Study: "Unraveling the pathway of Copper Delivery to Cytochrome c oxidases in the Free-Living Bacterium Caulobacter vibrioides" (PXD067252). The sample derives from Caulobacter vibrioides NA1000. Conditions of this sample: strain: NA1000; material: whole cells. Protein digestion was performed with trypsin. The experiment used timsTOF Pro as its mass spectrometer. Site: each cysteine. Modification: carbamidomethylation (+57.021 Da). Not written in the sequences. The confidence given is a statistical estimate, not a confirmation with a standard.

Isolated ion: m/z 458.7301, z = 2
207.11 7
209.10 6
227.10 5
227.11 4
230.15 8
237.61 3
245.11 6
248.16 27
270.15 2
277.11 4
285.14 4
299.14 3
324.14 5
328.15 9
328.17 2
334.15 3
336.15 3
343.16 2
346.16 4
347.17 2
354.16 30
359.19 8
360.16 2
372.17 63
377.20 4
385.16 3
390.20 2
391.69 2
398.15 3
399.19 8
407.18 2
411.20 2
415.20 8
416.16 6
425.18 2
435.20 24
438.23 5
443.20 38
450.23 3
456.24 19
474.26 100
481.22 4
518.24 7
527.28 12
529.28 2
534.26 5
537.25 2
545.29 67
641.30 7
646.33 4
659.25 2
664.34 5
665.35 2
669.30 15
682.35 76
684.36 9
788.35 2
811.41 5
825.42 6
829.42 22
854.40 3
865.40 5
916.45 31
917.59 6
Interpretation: SFHAPETK [0.99]
PTMs: none | Molecular formula: C41H61N11O13 | Calculated mass: 915.4450 Da | Precursor mass error: +0.7 ppm | Bond coverage: 6 of 7 | Species: Caulobacter vibrioides | Precursor neutral mass: 915.446 Da
Peak annotations: 207.11 (a2), 227.10 (int(PE)), 230.15 (y2-H2O), 248.16 (y2), 328.15 (int(PET)), 354.16 (b3-H2O), 359.19 (y3-H2O), 372.17 (b3), 377.20 (y3), 399.19 (int(APET)), 435.20 (int(HAPE)), 443.20 (b4), 456.24 (y4-H2O), 474.26 (y4), 527.28 (y5-H2O), 545.29 (y5), 641.30 (a6), 664.34 (y6-H2O), 669.30 (b6), 682.35 (y6), 811.41 (y7-H2O), 829.42 (y7), 916.45 (parent)